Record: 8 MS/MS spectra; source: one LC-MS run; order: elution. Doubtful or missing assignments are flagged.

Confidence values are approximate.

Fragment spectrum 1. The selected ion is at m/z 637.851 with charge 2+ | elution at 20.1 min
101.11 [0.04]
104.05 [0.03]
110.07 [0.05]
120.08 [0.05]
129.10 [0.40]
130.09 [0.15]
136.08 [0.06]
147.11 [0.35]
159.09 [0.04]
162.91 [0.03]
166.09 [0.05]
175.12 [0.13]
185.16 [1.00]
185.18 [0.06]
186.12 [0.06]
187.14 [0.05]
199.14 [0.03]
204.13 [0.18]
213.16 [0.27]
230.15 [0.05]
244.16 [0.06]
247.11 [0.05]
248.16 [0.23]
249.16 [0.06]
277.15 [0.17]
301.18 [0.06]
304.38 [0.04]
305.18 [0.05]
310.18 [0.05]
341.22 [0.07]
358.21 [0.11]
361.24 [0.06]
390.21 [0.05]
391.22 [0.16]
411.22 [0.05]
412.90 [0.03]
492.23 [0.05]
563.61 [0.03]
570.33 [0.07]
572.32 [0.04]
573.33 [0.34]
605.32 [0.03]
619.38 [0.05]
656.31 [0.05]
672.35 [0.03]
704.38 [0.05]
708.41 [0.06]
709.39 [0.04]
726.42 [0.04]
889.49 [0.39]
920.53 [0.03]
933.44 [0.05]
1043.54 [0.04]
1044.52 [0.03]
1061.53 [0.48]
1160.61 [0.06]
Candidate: LVGDYRPPATGK selected as M+1
How sure: confident
Modified residues: none | Backbone bonds with an ion: 8 of 11 | Order not fixed by the main ion series: G3-D4, P7-A9
What each peak is: 101.11 -> immonium K, 129.10 -> y_1-H2O, 130.09 -> y_1-NH3, 136.08 -> immonium Y, 147.11 -> y_1, 185.16 -> a_2, 186.12 -> y_2-H2O, 204.13 -> y_2, 213.16 -> b_2, 277.15 -> y_6-NH3^2, 305.18 -> y_3, 358.21 -> y_4-H2O, 570.33 -> y_6, 704.38 -> b_6, 708.41 -> y_7-H2O, 709.39 -> y_7-NH3, 726.42 -> y_7, 889.49 -> y_8, 1043.54 -> y_10-H2O, 1044.52 -> y_10-NH3, 1061.53 -> y_10, 1160.61 -> y_11

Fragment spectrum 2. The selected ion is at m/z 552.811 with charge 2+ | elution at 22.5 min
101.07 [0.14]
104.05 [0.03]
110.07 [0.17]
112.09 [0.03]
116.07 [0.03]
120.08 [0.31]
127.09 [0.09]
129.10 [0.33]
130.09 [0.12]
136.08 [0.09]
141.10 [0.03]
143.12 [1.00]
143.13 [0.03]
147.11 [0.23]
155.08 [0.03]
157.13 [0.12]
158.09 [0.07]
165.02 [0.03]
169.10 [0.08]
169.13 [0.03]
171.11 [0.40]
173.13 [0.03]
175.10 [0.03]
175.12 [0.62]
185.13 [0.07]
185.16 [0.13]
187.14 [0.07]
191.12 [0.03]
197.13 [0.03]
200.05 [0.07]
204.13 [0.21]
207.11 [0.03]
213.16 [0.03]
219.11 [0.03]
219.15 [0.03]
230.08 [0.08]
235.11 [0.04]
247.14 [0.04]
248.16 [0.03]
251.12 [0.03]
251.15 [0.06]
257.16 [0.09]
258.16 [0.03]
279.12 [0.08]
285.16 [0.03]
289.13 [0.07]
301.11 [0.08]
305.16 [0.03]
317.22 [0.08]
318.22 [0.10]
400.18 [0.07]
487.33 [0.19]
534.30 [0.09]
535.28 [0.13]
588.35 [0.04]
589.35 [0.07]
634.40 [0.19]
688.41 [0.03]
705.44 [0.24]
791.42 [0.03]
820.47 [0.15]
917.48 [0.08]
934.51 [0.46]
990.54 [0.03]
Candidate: AVNDAFGIK[Methyl]R
How sure: fairly confident
Modified residues: methylation on K9 | Backbone bonds with an ion: 6 of 9 | Order not fixed by the main ion series: A1-V2, G7-K9
What each peak is: 112.09 -> immonium R-NH3, 120.08 -> immonium F, 143.12 -> a_2, 158.09 -> y_1-NH3, 171.11 -> b_2, 175.12 -> y_1, 191.12 -> int AF-CO, 219.11 -> int AF, 230.08 -> int ND, 257.16 -> a_3, 285.16 -> b_3, 301.11 -> int NDA, 400.18 -> b_4, 487.33 -> y_4, 634.40 -> y_5, 688.41 -> y_6-NH3, 705.44 -> y_6, 820.47 -> y_7, 917.48 -> y_8-NH3, 934.51 -> y_8

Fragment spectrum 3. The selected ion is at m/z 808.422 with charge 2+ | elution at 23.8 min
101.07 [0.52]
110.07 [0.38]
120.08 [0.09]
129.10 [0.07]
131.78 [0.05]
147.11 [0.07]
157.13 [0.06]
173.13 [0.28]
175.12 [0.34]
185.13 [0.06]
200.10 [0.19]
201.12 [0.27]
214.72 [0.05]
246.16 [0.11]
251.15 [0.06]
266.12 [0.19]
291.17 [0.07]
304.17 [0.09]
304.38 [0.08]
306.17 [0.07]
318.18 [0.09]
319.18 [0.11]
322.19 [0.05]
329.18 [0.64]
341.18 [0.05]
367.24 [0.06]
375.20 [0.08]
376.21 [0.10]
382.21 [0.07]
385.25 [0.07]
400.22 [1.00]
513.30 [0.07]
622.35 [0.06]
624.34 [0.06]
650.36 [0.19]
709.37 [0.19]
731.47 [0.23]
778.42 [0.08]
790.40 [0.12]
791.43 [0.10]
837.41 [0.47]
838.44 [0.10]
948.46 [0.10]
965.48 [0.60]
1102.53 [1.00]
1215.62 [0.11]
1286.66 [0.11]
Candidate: SLQAIHQQSASFAAR selected as M+1
How sure: confident
Modified residues: none | Backbone bonds with an ion: 9 of 14 | Order not fixed by the main ion series: S1-L2, S9-A13
What each peak is: 101.07 -> immonium Q, 110.07 -> immonium H, 120.08 -> immonium F, 157.13 -> int AI-CO, 173.13 -> a_2, 175.12 -> y_1, 185.13 -> int AI, 200.10 -> int QA, 201.12 -> b_2, 246.16 -> y_2, 251.15 -> int IH, 266.12 -> int HQ, 322.19 -> int AIH, 329.18 -> b_3, 382.21 -> b_4-H2O, 400.22 -> b_4, 513.30 -> b_5, 650.36 -> b_6, 709.37 -> y_7, 778.42 -> b_7, 837.41 -> y_8, 948.46 -> y_9-NH3, 965.48 -> y_9, 1102.53 -> y_10, 1215.62 -> y_11, 1286.66 -> y_12

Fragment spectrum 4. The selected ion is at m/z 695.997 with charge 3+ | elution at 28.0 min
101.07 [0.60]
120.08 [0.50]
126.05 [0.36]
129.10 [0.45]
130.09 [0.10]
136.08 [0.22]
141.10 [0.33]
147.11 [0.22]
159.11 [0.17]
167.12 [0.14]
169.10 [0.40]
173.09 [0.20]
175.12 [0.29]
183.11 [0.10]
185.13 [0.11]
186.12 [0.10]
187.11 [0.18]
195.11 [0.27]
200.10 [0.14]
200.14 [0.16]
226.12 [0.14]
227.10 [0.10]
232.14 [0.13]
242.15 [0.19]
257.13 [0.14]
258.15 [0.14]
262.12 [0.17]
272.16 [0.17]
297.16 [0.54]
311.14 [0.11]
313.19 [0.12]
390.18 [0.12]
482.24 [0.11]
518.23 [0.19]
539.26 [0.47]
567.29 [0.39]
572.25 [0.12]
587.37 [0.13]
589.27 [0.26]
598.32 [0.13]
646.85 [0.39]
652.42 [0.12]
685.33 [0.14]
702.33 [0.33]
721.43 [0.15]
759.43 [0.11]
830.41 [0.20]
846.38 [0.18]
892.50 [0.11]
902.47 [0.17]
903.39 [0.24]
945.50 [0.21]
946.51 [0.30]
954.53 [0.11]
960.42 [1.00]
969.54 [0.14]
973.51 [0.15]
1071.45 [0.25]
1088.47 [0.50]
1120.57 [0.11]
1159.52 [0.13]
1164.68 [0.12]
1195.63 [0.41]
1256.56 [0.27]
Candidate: KKNPEAEEAAGEEEAEEPK selected as M+1
How sure: tentative
What each peak is: 129.10 -> b_2^2, 130.09 -> y_1-NH3, 147.11 -> y_1, 186.12 -> b_3^2, 187.11 -> y_3^2, 200.10 -> int AAG, 572.25 -> y_16^3, 702.33 -> y_6, 960.42 -> y_8, 1071.45 -> y_10-NH3, 1088.47 -> y_10, 1159.52 -> y_11

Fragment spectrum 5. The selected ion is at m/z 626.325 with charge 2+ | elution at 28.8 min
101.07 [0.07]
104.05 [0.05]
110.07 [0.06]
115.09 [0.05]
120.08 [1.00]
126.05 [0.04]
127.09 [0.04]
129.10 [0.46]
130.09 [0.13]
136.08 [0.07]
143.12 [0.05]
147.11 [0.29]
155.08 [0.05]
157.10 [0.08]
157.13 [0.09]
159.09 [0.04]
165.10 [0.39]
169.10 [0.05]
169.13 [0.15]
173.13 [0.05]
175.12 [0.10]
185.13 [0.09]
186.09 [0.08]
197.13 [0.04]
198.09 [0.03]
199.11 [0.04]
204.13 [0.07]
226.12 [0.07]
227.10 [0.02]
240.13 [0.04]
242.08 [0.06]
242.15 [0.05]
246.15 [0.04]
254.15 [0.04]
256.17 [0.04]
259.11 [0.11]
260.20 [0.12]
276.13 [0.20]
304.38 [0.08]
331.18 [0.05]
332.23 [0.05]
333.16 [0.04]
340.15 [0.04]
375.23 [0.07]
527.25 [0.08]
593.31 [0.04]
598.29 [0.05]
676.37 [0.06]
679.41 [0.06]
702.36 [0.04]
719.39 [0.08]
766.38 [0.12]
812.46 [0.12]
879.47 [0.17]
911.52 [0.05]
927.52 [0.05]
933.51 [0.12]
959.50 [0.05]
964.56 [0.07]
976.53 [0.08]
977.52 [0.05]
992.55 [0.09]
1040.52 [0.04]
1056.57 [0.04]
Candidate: FQGTVSAWK[Carbamyl]GK
How sure: leaning
What each peak is: 101.07 -> immonium Q, 120.08 -> immonium F, 129.10 -> y_1-H2O, 130.09 -> y_1-NH3, 147.11 -> y_1, 159.09 -> immonium W, 204.13 -> y_2, 259.11 -> b_2-NH3, 276.13 -> b_2, 333.16 -> b_3, 375.23 -> y_3, 702.36 -> y_6-NH3, 719.39 -> y_6, 959.50 -> y_9-NH3, 976.53 -> y_9

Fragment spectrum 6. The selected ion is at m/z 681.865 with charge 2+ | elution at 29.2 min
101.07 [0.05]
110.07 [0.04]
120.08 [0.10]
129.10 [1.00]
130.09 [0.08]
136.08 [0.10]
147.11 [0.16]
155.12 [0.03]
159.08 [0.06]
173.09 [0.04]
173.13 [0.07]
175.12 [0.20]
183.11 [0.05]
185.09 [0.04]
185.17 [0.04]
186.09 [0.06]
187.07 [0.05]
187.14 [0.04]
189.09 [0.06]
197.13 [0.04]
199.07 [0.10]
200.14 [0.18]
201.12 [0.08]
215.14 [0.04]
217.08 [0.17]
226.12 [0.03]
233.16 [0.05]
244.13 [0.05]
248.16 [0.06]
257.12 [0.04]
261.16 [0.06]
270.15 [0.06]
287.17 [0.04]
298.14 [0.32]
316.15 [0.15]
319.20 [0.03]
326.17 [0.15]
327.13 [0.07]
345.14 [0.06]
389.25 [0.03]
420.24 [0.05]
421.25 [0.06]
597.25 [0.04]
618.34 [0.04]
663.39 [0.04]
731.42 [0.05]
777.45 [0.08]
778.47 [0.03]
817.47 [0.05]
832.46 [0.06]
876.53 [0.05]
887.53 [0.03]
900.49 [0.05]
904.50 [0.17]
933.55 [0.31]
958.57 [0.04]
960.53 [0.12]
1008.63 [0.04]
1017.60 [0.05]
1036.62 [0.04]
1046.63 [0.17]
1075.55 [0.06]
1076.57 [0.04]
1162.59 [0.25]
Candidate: AKSDGATGWVTIR selected as M+1
How sure: confident
Modified residues: none | Backbone bonds with an ion: 7 of 12 | Order not fixed by the main ion series: A1-K2, G5-A6, G8-V10, T11-I12
What each peak is: 175.12 -> y_1, 183.11 -> b_2-NH3, 200.14 -> b_2, 270.15 -> b_3-NH3, 287.17 -> b_3, 316.15 -> b_7^2, 345.14 -> int DGAT, 389.25 -> y_3, 731.42 -> y_6, 832.46 -> y_7, 960.53 -> y_9, 1075.55 -> y_10, 1162.59 -> y_11

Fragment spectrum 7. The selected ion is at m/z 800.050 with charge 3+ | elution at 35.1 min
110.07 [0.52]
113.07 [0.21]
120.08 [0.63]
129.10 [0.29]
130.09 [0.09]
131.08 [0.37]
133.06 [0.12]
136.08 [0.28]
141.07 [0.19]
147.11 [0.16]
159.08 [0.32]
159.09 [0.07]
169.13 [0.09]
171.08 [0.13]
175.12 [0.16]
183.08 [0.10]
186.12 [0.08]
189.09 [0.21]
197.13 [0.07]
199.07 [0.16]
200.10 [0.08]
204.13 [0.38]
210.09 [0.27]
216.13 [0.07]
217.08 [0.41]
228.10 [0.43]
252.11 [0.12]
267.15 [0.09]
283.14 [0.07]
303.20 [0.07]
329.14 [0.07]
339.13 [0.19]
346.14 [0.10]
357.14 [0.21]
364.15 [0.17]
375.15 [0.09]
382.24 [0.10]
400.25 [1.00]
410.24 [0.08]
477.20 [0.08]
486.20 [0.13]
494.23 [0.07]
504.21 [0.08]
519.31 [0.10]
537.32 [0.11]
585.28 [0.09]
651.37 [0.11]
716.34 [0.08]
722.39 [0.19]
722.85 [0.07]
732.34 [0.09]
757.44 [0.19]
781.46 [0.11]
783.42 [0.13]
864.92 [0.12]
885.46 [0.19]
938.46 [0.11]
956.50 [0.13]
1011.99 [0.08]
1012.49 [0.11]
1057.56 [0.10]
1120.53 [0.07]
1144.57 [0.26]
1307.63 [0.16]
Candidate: GTSEFFGLNHYSTAYANHPVGK selected as M+1
How sure: confident
Modified residues: none | Backbone bonds with an ion: 15 of 21 | Order not fixed by the main ion series: G1-T2, S3-E4, G7-N9, S12-T13, A16-N17
What each peak is: 110.07 -> immonium H, 120.08 -> immonium F, 129.10 -> y_1-H2O, 130.09 -> y_1-NH3, 131.08 -> a_2, 136.08 -> immonium Y, 141.07 -> b_2-H2O, 147.11 -> y_1, 159.08 -> b_2, 169.13 -> int PV-CO, 171.08 -> int TS-H2O, 186.12 -> y_2-H2O, 189.09 -> int TS, 197.13 -> int PV, 199.07 -> int SE-H2O, 204.13 -> y_2, 217.08 -> int SE, 228.10 -> b_3-H2O, 252.11 -> int NH, 303.20 -> y_3, 346.14 -> int SEF-H2O, 357.14 -> b_4-H2O, 364.15 -> int SEF, 375.15 -> b_4, 382.24 -> y_4-H2O, 400.25 -> y_4, 504.21 -> b_5-H2O, 537.32 -> y_5, 722.39 -> y_7, 722.85 -> y_13^2, 864.92 -> y_16^2, 885.46 -> y_8, 938.46 -> y_17^2, 956.50 -> y_9, 1011.99 -> y_18^2, 1012.49 -> y_18^2 13C, 1144.57 -> y_11, 1307.63 -> y_12

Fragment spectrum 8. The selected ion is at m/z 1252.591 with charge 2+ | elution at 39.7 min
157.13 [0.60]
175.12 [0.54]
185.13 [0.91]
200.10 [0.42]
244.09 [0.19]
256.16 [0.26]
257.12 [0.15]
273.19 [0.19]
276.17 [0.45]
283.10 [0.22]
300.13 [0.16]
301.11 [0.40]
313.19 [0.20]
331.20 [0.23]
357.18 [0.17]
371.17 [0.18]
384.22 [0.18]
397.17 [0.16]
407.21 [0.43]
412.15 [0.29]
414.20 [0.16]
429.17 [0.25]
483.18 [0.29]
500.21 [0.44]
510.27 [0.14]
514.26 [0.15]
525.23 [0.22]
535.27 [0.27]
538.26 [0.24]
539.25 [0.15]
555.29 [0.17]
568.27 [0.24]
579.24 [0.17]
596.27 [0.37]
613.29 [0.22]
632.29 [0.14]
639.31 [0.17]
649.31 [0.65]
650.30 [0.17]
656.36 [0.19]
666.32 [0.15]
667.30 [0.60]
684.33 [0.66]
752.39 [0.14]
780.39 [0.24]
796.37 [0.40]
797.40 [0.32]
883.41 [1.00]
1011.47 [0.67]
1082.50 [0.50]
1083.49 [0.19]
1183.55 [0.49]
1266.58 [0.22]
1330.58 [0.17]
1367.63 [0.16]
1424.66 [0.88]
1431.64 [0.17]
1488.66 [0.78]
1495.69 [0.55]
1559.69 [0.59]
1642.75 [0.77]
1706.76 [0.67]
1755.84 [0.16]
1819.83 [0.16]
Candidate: AIAQGNELFAGTM[Oxidation]TAQSFNQMTR selected as M+1
How sure: confident
Modified residues: oxidation on M13 | Backbone bonds with an ion: 20 of 22 | Order not fixed by the main ion series: A1-I2, G5-N6
What each peak is: 157.13 -> a_2, 175.12 -> y_1, 185.13 -> b_2, 200.10 -> int AQ, 244.09 -> int NE, 256.16 -> b_3, 257.12 -> int AQG, 276.17 -> y_2, 283.10 -> int GNE-H2O, 300.13 -> int QGN, 301.11 -> int GNE, 313.19 -> int IAQ, 357.18 -> int NEL, 371.17 -> int AQGN, 384.22 -> b_4, 407.21 -> y_3, 414.20 -> int GNEL, 429.17 -> int QGNE, 535.27 -> y_4, 538.26 -> b_6-NH3, 555.29 -> b_6, 649.31 -> y_5, 666.32 -> b_7-H2O, 667.30 -> b_7-NH3, 684.33 -> b_7, 780.39 -> b_8-NH3, 796.37 -> y_6, 883.41 -> y_7, 1011.47 -> y_8, 1082.50 -> y_9, 1183.55 -> y_10, 1266.58 -> y_11-CH4SO, 1330.58 -> y_11, 1367.63 -> y_12-CH4SO, 1424.66 -> y_13-CH4SO, 1431.64 -> y_12, 1488.66 -> y_13, 1495.69 -> y_14-CH4SO, 1559.69 -> y_14, 1642.75 -> y_15-CH4SO, 1706.76 -> y_15, 1755.84 -> y_16-CH4SO, 1819.83 -> y_16

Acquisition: Source organism: Prorocentrum donghaiense. Proteins were digested with trypsin. Acquisition details: instrument Q Exactive HF, fragmentation HCD.